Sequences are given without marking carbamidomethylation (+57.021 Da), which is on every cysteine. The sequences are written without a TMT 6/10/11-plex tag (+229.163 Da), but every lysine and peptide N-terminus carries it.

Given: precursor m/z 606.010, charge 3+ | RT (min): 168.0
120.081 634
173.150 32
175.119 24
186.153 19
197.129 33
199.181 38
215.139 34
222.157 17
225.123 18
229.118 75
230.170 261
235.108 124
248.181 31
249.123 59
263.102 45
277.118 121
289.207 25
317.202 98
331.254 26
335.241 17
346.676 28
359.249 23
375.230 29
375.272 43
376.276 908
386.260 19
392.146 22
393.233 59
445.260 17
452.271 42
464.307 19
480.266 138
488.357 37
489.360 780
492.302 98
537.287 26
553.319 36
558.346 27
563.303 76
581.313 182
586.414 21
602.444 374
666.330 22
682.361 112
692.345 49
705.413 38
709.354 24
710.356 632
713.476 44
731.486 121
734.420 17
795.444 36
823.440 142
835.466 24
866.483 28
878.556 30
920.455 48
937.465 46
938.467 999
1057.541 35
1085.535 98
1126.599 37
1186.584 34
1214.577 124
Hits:
1. SYTELDFELIK (99%)
Mods: only the fixed ones
Cleavages seen: 10 of 10
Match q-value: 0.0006
Protein: Olfactomedin-4 (OLFM4, Q6UX06)
Protein's organism: Homo sapiens
Neutral mass: 1815.008 Da
Residues whose order the peaks leave open: none
Annotated peaks: {"120.081": "immonium F", "229.118": "int. LD", "230.170": "intact tag", "235.108": "int. DF-CO", "249.123": "int. FE-CO", "263.102": "int. DF", "277.118": "int. FE", "289.207": "a1", "317.202": "b1", "359.249": "y1-NH3", "376.276": "y1", "392.146": "int. DFE", "452.271": "a2", "480.266": "b2", "489.360": "y2", "553.319": "a3", "563.303": "b3-H2O", "581.313": "b3", "602.444": "y3", "682.361": "a4", "692.345": "b4-H2O", "710.356": "b4", "713.476": "y4-H2O", "731.486": "y4", "795.444": "a5", "823.440": "b5", "878.556": "y5", "920.455": "b6-H2O", "938.467": "b6", "1057.541": "a7", "1085.535": "b7", "1186.584": "a8", "1214.577": "b8"}

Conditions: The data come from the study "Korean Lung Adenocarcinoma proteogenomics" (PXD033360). Origin (species): Homo sapiens. Conditions of this sample: material: lung tissue; clinical group: never-smoker lung adenocarcinoma without EGFR or ALK alteration; extract: tryptic peptides, high-pH reversed-phase fraction, global proteome; fraction: 15. Proteolysis: trypsin. The instrument was Q Exactive, and the fragmentation method was HCD.